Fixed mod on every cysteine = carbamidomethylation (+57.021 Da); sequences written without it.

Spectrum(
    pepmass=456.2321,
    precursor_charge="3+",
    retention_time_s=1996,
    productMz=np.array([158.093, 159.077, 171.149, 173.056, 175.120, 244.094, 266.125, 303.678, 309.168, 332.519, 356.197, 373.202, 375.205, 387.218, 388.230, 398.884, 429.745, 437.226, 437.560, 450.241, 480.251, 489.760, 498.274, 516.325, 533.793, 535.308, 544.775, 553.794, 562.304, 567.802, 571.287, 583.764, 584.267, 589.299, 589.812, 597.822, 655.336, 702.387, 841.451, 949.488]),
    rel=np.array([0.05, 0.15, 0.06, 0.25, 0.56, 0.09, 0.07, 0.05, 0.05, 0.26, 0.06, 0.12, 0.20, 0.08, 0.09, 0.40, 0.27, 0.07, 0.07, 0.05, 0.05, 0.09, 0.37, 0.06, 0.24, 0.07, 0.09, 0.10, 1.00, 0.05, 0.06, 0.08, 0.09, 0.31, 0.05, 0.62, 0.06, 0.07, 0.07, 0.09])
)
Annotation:
175.120  y1
589.299  y5
373.202  y6^2+
429.745  y7^2+
498.274  y8^2+
533.793  y9^2+
562.304  y10^2+
375.205  y10^3+
597.822  y11^2+
398.884  y11^3+
655.336  y12^2+
437.226  y12^3+
173.056  b2
244.094  b3
158.093  y1-NH3
571.287  y5-H2O
841.451  y7-NH3
489.760  y8-NH3^2+
553.794  y10-NH3^2+
266.125  int. GAH
437.560  y12^3+ 13C
ID: GDAGAHLRPTTDR [99%]
Modifications: none
Elemental formula: C55H91N21O20
Cleavages seen: 9 of 12
Protein match: Methyltransferase, putative (SPO3738, Q5LM26)
Organism: Ruegeria pomeroyi
Stretches of unproven order: P9-D12

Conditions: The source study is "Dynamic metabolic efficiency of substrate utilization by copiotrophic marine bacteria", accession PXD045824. Species listed for the study: Alteromonas macleodii and Ruegeria pomeroyi DSS-3. Sample details: strain: DSS-3; material: cells; medium: acetate. The protease used was trypsin. These spectra were measured on Orbitrap Fusion.